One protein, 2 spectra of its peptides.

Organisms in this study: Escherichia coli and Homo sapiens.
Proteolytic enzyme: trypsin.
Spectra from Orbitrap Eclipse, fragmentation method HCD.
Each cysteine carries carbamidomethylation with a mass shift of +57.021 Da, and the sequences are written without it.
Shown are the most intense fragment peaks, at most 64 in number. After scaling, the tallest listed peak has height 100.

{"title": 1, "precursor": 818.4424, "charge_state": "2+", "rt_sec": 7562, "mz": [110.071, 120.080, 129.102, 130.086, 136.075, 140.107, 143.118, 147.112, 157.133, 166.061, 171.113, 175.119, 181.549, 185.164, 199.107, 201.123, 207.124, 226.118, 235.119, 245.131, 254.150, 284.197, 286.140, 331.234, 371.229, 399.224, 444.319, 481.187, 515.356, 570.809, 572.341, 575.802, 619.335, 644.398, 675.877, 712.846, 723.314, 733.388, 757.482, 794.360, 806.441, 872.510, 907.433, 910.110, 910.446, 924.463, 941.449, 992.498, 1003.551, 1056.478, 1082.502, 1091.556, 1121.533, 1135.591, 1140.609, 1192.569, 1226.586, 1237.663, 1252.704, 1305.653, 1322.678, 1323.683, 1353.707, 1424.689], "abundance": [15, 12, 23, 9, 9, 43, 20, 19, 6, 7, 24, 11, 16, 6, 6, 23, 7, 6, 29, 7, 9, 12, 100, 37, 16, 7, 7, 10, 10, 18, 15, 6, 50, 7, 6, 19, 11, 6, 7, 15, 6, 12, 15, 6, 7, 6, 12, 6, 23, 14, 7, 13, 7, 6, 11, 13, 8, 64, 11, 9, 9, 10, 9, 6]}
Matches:
1. AVDIPHMDIEALK[Propionyl]K (90%)
Peak identities:
* 147.112 = y1
* 331.234 = y2
* 444.319 = y3
* 515.356 = y4
* 644.398 = y5
* 757.482 = y6
* 872.510 = y7
* 1003.551 = y8
* 1140.609 = y9
* 570.809 = y9++
* 1237.663 = y10
* 619.335 = y10++
* 675.877 = y11++
* 733.388 = y12++
* 171.113 = b2
* 286.140 = b3
* 399.224 = b4
* 1121.533 = b10
* 1192.569 = b11
* 1305.653 = b12
* 129.102 = y1-H2O
* 130.086 = y1-NH3
* 143.118 = a2
* 371.229 = a4
* 207.124 = internal PH-CO
* 235.119 = internal PH
* 481.187 = internal PHMD
* 723.314 = internal PHMDIE
* 110.071 = imm(H)

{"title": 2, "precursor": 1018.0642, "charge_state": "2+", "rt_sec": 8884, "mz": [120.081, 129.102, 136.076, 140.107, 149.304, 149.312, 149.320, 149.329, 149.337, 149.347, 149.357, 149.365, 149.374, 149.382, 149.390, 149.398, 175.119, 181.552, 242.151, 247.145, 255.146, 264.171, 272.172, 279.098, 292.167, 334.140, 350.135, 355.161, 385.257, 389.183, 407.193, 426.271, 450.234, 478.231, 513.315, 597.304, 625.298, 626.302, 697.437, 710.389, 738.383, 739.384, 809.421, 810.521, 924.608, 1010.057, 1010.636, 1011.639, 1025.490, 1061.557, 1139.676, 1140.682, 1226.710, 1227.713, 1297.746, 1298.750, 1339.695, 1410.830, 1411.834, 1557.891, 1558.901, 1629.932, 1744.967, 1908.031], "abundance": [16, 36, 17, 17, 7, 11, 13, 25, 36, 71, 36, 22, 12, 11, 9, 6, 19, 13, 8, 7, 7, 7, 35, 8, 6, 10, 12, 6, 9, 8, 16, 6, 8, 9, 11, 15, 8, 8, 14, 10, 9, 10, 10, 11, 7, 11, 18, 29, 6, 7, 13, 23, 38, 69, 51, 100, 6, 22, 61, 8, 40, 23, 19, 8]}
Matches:
1. KYDAFLASESLIK[Propionyl]QIPR (90%)
Peak identities:
* 175.119 = y1
* 272.172 = y2
* 385.257 = y3
* 513.315 = y4
* 697.437 = y5
* 810.521 = y6
* 1010.636 = y8
* 1139.676 = y9
* 1226.710 = y10
* 1297.746 = y11
* 1410.830 = y12
* 1557.891 = y13
* 292.167 = b2
* 407.193 = b3
* 478.231 = b4
* 625.298 = b5
* 738.383 = b6
* 809.421 = b7
* 1025.490 = b9
* 255.146 = y2-NH3
* 389.183 = b3-H2O
* 264.171 = a2
* 450.234 = a4
* 597.304 = a5
* 710.389 = a6
* 334.140 = internal DAF
* 350.135 = internal YDA
* 426.271 = internal IK[Propionyl]Q
* 120.081 = imm(F)
* 136.076 = imm(Y)

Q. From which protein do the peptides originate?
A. Large ribosomal subunit protein uL1 (RPL10A, P62906, Homo sapiens).

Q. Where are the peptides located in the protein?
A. AVDIPHMDIEALKK (79-92), KYDAFLASESLIKQIPR (106-122).

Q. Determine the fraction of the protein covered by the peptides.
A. Sequence coverage is 14% (31 of 217 residues).